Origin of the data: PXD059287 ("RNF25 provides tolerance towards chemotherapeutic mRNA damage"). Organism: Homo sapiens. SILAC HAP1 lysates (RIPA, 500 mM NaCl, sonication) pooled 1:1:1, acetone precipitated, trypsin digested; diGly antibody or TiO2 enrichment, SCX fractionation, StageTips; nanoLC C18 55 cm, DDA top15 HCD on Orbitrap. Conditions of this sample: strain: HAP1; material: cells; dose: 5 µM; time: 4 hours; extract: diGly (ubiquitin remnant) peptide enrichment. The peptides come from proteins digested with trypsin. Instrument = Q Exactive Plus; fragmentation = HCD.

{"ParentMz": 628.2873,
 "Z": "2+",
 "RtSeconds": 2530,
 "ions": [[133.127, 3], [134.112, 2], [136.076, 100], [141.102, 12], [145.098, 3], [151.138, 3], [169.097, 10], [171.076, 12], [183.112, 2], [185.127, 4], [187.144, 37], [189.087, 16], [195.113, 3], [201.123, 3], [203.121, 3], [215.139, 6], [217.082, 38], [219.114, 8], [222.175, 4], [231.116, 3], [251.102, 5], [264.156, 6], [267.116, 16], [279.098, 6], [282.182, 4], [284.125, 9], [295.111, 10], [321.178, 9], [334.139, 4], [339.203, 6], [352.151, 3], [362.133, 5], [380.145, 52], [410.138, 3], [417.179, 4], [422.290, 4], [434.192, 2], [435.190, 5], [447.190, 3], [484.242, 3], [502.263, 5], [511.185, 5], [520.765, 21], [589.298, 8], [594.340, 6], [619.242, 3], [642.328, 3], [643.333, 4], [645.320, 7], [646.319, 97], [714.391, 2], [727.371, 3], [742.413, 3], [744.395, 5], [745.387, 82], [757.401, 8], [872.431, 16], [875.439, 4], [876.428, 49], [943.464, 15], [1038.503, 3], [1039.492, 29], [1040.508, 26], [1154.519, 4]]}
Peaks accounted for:
  185.127 y1 +R(+10)
  282.182 y2 +P
  339.203 y3 +G
  502.263 y4 +Y
  589.298 y5 +S
  646.319 y6 +G
  745.387 y7 +V
  876.428 y8 +M
  1039.492 y9 +Y
  1154.519 y10 +D
  217.082 b2 +TD
  380.145 b3 +Y
  511.185 b4 +M
  727.371 y7-18
  362.133 b3-18
  189.087 a2
  352.151 a3
  203.121 MV-28 internal
  231.116 MV internal
  251.102 SY internal
  267.116 YM-28 internal
  279.098 DY internal
  295.111 YM internal
  410.138 DYM internal
  136.076 imm Y
Candidate: TDYMVGSYGPR(+10)
Chance of being right: 99%
Mods: a heavy SILAC label on R11; Molecular formula: C48[13C]6H80N10[15N]4O18S; Calculated mass: 1254.5578 Da; Precursor mass error: +1.8 ppm; Intensity explained: 66%; Protein: Rho GDP-dissociation inhibitor 1 (ARHGDIA, P52565); Protein positions: 142-152; Organism: Homo sapiens; Residues the ladder does not order: none